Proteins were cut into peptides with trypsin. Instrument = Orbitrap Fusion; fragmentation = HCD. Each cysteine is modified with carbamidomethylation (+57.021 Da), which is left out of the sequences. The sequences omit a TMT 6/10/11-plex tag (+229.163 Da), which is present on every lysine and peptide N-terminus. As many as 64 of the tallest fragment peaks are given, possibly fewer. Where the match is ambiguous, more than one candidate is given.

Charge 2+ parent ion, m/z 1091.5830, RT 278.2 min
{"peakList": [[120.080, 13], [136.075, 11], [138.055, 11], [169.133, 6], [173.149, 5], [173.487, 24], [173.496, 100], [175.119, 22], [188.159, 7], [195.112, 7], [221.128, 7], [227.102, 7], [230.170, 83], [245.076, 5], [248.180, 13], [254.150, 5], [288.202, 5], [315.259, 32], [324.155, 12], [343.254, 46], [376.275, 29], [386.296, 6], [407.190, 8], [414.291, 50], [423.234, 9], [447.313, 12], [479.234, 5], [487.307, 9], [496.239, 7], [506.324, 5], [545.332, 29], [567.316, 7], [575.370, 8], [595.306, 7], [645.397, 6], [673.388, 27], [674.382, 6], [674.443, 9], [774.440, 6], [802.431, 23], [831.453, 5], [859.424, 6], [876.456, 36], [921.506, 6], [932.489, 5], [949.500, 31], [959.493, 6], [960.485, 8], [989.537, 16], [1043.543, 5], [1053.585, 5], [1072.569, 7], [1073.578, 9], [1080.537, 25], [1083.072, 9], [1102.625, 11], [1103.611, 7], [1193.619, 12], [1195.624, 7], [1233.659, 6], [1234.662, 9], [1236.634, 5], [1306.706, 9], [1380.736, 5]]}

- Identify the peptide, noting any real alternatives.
  1) LAMQEFMILPVGAETFR, 0.99

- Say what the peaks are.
  cleaved tag at 230.17; b2 at 414.29; b1 at 343.25; y8 at 876.46; a1 at 315.26; b6 at 949.50; b3 at 545.33; b4 at 673.39; b7 at 1080.54; b5 at 802.43; y1 at 175.12; y9 at 989.54; F immonium at 120.08; b8 at 1193.62; y10 at 1102.63; y3 at 423.23; b9 at 1306.71; prec-NH3^2+ at 1083.07; a6 at 921.51; y11 at 1233.66; a5 at 774.44; y8-NH3 at 859.42; a4 at 645.40; a2 at 386.30; y12 at 1380.74; int. PVG at 254.15

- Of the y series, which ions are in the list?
  y1, y3, y8, y9, y10, y11 and y12.

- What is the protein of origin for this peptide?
  phosphopyruvate hydratase (ENO1, A0A0B8RSY9), residues 163 to 179.